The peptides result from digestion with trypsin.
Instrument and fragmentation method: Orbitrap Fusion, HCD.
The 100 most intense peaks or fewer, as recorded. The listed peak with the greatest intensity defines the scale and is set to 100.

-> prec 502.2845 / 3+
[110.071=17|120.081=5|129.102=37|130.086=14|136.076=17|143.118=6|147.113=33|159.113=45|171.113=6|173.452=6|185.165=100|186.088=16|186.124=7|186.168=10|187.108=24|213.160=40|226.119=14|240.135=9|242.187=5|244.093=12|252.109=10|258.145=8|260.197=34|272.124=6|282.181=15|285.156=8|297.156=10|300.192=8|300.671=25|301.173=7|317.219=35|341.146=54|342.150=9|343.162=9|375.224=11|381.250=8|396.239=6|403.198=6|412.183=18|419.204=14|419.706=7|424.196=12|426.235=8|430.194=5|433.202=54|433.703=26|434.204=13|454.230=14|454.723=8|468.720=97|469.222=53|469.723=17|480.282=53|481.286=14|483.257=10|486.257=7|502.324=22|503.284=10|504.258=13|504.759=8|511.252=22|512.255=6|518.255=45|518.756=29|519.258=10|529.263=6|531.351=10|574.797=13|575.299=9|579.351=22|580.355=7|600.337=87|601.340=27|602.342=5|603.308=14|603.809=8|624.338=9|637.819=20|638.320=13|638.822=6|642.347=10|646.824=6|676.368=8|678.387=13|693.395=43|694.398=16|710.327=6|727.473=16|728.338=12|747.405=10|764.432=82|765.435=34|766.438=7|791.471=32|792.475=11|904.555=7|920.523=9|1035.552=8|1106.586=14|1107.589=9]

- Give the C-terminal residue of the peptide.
  It is lysine (K).

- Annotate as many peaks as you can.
  185.165 -> a2; 764.432 -> y7; 480.282 -> y4; 159.113 -> y3²⁺; 693.395 -> y6; 213.160 -> b2; 129.102 -> y1-H2O; 317.219 -> y3; 765.435 -> y7 M+1; 260.197 -> y2; 147.113 -> y1; 579.351 -> y5; 136.076 -> imm(Y); 694.398 -> y6 M+1; 282.181 -> b3-H2O; 130.086 -> y1-NH3; 481.286 -> y4 M+1; 1106.586 -> y11; 434.204 -> int(NVYG); 244.093 -> int(ADG); 747.405 -> y7-NH3; 642.347 -> b7; 186.168 -> a2 M+1; 343.162 -> int(VADG); 624.338 -> b7-H2O; 1107.589 -> y11 M+1; 240.135 -> int(SVA-H2O); 920.523 -> y9; 676.368 -> y6-NH3; 258.145 -> int(SVA); 300.192 -> b3; 1035.552 -> y10; 285.156 -> int(VAN); 381.250 -> b4-H2O; 580.355 -> y5 M+1; 766.438 -> y7 M+2; 272.124 -> int(DGV); 242.187 -> y2-H2O

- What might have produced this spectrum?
  - VISVADGVANVYGLK	very high

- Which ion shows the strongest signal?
  It is a2 at m/z 185.165: the first 2 residues (VI), charge 1+, minus CO.